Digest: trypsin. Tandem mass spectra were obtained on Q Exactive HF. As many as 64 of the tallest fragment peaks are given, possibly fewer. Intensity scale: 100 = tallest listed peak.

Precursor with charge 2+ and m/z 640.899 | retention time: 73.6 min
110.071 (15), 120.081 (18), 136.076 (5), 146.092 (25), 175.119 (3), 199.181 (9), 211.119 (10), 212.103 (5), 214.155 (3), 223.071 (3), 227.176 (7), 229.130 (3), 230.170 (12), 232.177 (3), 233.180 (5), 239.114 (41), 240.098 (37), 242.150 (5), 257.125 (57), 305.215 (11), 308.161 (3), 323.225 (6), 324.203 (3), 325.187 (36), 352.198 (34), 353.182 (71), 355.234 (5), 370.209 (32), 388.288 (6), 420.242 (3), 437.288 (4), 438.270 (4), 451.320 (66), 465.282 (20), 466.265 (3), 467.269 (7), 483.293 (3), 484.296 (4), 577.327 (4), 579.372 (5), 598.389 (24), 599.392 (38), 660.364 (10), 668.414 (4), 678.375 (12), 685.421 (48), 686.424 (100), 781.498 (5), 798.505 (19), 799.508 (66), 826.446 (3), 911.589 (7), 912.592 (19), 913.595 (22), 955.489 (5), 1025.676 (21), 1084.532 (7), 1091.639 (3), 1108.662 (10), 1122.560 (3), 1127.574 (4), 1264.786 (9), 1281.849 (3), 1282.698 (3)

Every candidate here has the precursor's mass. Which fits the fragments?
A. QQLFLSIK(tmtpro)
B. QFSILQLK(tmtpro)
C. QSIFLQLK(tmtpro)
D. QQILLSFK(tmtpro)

Candidate D: QQILLSFK(tmtpro).

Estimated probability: 99%
Annotation: F immonium at 120.081, int(IL-CO) at 199.181, int(QI-CO) at 214.155, int(IL) at 227.176, a2 at 229.130, b2-H2O at 239.114, b2-NH3 at 240.098, int(QI) at 242.150, b2 at 257.125, intact tag at 305.215, b3-H2O at 352.198, b3-NH3 at 353.182, int(QIL) at 355.234, b3 at 370.209, y1 at 451.320, b4-H2O at 465.282, b4-NH3 at 466.265, b4 at 483.293, y2 at 598.389, y3 at 685.421, y4 at 798.505, y5 at 911.589